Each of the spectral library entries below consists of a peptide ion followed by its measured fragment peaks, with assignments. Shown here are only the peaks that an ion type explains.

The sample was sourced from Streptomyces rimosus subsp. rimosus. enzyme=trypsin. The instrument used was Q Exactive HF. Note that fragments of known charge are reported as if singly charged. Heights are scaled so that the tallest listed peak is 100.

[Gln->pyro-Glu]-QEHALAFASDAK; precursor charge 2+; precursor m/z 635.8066
110.072: 75 (imm H)
120.081: 18 (imm F)
129.103: 79 (y1-H2O)
130.087: 30 (y1-NH3)
147.113: 52 (y1)
218.151: 61 (y2)
333.178: 12 (y3)
350.147: 26 (a3)
378.142: 100 (b3)
420.210: 17 (y4)
421.183: 28 (a4)
449.179: 96 (b4)
491.248: 17 (y5)
534.270: 17 (a5)
562.263: 52 (b5)
633.301: 54 (b6)
638.315: 27 (y6)
709.354: 52 (y7)
780.370: 18 (b7)
822.437: 40 (y8)
893.475: 33 (y9)
1030.536: 17 (y10)
1053.464: 11 (b10)
Reliability: near certain

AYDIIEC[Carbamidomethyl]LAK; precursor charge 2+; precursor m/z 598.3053
84.045: 6 (imm E-H2O)
84.082: 8 (imm K-NH3)
86.097: 100 (imm L/I)
102.056: 7 (imm E)
129.103: 15 (y1-H2O)
136.076: 68 (imm Y)
147.113: 9 (y1)
199.181: 25 (internal II-CO)
201.124: 16 (y2-NH3)
207.113: 62 (a2)
218.151: 6 (y2)
227.176: 15 (internal II)
229.118: 8 (internal DI)
235.107: 19 (b2)
243.133: 6 (internal IE)
279.098: 11 (internal YD)
350.135: 30 (b3)
403.166: 12 (internal IEC[Carbamidomethyl])
491.265: 11 (y4)
620.309: 12 (y5)
733.393: 23 (y6)
846.477: 8 (y7)
961.506: 21 (y8)
Reliability: near certain

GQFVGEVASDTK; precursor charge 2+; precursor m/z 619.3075
101.108: 8 (imm K)
120.082: 18 (imm F)
129.103: 82 (y1-H2O)
130.087: 10 (y1-NH3)
147.113: 22 (y1)
158.092: 9 (a2)
169.061: 31 (b2-NH3)
186.088: 100 (b2)
248.162: 20 (y2)
286.141: 14 (internal VGE)
333.157: 39 (b3)
363.188: 8 (y3)
450.221: 19 (y4)
521.260: 23 (y5)
806.390: 83 (y8)
905.461: 34 (y9)
1052.529: 32 (y10)
Reliability: near certain

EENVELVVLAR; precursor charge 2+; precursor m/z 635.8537
102.056: 20 (a1)
157.134: 8 (internal LA-CO)
175.119: 32 (y1)
185.129: 12 (internal LA)
185.165: 11 (internal LV-CO)
186.124: 19 (internal NV-CO)
213.161: 8 (internal LV)
214.119: 7 (internal NV)
215.139: 7 (internal EL-CO)
231.098: 17 (a2)
241.082: 23 (b2-H2O)
243.133: 7 (internal EL)
246.157: 10 (y2)
259.093: 15 (b2)
355.126: 41 (b3-H2O)
359.241: 13 (y3)
373.136: 14 (b3)
454.193: 15 (b4-H2O)
458.310: 30 (y4)
557.379: 41 (y5)
670.463: 54 (y6)
799.509: 100 (y7)
898.577: 22 (y8)
1012.619: 29 (y9)
Reliability: near certain

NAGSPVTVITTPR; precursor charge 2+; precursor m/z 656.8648
145.061: 3 (internal GS)
158.093: 28 (a2)
169.134: 13 (internal PV-CO)
175.120: 5 (y1)
186.088: 50 (b2)
197.129: 6 (internal PV)
226.083: 5 (b3-NH3)
243.110: 14 (b3)
255.146: 3 (y2-NH3)
272.173: 6 (y2)
298.177: 4 (internal PVT)
330.141: 10 (b4)
373.220: 4 (y3)
474.269: 11 (y4)
587.354: 20 (y5)
686.423: 12 (y6)
787.469: 33 (y7)
886.541: 9 (y8)
965.584: 3 (y9-H2O)
983.591: 100 (y9)
1070.629: 10 (y10)
1109.637: 6 (y11-H2O)
1127.645: 25 (y11)
Reliability: near certain